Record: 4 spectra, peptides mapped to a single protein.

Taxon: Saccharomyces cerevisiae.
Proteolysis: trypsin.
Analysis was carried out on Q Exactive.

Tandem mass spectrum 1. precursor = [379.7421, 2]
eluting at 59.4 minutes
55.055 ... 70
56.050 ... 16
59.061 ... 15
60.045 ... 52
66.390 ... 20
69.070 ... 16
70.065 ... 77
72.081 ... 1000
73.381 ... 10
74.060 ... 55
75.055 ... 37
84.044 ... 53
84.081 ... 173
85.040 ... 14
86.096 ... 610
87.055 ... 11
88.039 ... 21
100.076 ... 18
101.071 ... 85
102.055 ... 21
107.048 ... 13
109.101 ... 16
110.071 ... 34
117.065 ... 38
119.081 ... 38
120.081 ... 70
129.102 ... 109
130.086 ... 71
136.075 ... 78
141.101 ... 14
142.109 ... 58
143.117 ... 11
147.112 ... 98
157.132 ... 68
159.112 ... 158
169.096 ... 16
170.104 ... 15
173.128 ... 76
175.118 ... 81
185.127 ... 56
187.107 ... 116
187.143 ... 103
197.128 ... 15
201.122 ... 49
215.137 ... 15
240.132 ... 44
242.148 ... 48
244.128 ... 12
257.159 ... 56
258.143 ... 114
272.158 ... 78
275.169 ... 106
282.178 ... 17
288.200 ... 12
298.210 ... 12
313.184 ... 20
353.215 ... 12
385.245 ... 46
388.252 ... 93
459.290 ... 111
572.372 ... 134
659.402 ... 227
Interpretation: VSLALQK
Confidence in the match: confident
Close rivals: nothing close
Identified fragments: 60.045: immonium S; 72.081: immonium V; 84.044: immonium Q-NH3; 84.081: immonium K-NH3; 86.096: immonium L/I; 101.071: immonium Q; 129.102: y1-H2O; 130.086: y1-NH3; 147.112: y1; 157.132: internal LA-CO; 159.112: a2; 169.096: b2-H2O; 173.128: internal SL-CO; 185.127: internal LA; 187.107: b2; 201.122: internal SL; 242.148: internal LQ; 257.159: y2-H2O; 258.143: y2-NH3; 272.158: internal SLA; 275.169: y2; 282.178: b3-H2O; 298.210: internal LAL; 313.184: internal ALQ; 353.215: b4-H2O; 385.245: internal SLAL; 388.252: y3; 459.290: y4; 572.372: y5; 659.402: y6

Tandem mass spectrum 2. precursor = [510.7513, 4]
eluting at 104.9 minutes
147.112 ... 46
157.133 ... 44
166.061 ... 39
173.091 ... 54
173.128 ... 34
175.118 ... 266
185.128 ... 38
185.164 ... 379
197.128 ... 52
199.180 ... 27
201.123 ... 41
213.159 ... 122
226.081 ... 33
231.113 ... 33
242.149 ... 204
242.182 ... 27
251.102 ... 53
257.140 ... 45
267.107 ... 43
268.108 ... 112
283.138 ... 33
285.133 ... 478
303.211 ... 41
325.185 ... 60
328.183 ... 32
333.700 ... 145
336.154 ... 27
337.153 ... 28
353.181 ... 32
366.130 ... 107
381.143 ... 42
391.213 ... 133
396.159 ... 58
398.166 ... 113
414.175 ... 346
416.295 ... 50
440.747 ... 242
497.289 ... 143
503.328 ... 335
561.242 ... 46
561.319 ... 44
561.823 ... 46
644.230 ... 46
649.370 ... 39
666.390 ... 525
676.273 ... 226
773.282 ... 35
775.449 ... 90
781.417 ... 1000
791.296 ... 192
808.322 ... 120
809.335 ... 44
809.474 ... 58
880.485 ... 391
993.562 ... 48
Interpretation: FHEFDDQGALVDYSLKR
Confidence in the match: confident
Close rivals: nothing close
Identified fragments: 157.133: internal AL-CO; 173.128: internal SL-CO; 175.118: y1; 185.128: internal AL; 185.164: internal LV-CO; 201.123: internal SL; 213.159: internal LV; 242.149: internal GAL; 251.102: internal YS; 257.140: a2; 267.107: internal HE; 285.133: b2; 303.211: y2; 325.185: y5-NH3 2+; 328.183: internal LVD; 333.700: y5 2+; 366.130: internal DYS; 391.213: y6 2+; 414.175: b3; 416.295: y3; 440.747: y7 2+; 497.289: y8 2+; 503.328: y4; 561.242: b4; 561.319: y10 2+; 561.823: y10 2+ iso1; 649.370: y5-NH3; 666.390: y5; 676.273: b5; 773.282: b6-H2O; 781.417: y6; 791.296: b6; 880.485: y7; 993.562: y8

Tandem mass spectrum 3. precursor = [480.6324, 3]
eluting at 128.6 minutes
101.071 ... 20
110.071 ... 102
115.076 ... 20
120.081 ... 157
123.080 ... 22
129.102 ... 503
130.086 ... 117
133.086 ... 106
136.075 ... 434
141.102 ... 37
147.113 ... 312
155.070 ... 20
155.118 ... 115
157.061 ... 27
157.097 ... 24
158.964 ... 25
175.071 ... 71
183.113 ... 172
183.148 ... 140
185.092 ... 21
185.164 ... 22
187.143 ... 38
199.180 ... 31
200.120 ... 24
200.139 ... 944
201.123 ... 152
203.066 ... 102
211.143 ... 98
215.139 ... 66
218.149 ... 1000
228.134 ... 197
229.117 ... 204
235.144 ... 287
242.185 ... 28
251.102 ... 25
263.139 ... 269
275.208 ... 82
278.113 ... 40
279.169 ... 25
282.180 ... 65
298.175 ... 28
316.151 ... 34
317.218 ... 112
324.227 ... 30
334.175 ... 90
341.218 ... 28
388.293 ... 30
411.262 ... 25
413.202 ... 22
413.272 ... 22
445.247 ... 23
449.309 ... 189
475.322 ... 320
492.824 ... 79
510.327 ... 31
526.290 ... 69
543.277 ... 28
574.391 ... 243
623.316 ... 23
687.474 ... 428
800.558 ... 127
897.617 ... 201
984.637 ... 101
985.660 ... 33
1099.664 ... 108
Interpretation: NLIDSPILVSLKK
Confidence in the match: confident
Close rivals: nothing close
Identified fragments: 129.102: y1-H2O; 130.086: y1-NH3; 147.113: y1; 157.097: internal SP-CO; 175.071: internal DS-CO; 183.113: internal SL-H2O; 183.148: internal PI-CO; 185.092: internal SP; 200.139: a2; 201.123: internal SL; 203.066: internal DS; 211.143: internal PI; 228.134: b2; 229.117: internal ID; 242.185: internal LK; 275.208: y2; 298.175: internal SPI; 316.151: internal IDS; 324.227: internal PIL; 341.218: b3; 388.293: y3; 411.262: internal SPIL; 413.202: internal IDSP; 413.272: internal ILVS; 449.309: y8 2+; 475.322: y4; 492.824: y9 2+; 510.327: internal PILVS; 543.277: b5; 574.391: y5; 687.474: y6; 800.558: y7; 897.617: y8; 984.637: y9; 1099.664: y10

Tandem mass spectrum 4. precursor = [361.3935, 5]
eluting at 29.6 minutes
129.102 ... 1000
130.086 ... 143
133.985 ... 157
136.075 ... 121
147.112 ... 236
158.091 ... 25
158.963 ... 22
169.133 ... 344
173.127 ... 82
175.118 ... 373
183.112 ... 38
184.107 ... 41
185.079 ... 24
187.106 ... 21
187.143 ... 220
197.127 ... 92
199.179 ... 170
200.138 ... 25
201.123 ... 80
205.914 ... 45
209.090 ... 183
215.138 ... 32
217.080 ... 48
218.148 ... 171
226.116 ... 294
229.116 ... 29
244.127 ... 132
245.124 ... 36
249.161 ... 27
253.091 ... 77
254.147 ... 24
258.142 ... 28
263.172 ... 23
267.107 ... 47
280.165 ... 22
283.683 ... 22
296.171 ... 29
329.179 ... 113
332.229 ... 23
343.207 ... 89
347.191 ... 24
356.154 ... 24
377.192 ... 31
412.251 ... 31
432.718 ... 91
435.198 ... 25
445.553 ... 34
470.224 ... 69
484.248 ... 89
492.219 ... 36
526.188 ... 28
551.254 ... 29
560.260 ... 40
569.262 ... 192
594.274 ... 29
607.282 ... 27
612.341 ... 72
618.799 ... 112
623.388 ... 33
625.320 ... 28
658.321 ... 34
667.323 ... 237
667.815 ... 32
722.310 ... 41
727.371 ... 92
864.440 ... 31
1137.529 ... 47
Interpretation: LLDKPVGTDHDKHEAK
Confidence in the match: confident
Close rivals: nothing close
Identified fragments: 129.102: y1-H2O; 130.086: y1-NH3; 147.112: y1; 199.179: a2; 200.138: y2-H2O; 201.123: y2-NH3; 218.148: y2; 254.147: internal PVG; 258.142: internal VGT; 329.179: y3-H2O; 347.191: y3; 432.718: y7 2+; 470.224: internal PVGTD; 484.248: y4; 560.260: y10-H2O 2+; 569.262: y10 2+; 607.282: internal PVGTDH; 612.341: y5; 618.799: y11 2+; 658.321: y12-H2O 2+; 667.323: y12 2+; 727.371: y6; 864.440: y7; 1137.529: y10

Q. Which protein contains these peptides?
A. E3 ubiquitin-protein ligase TOM1 (TOM1, Q03280).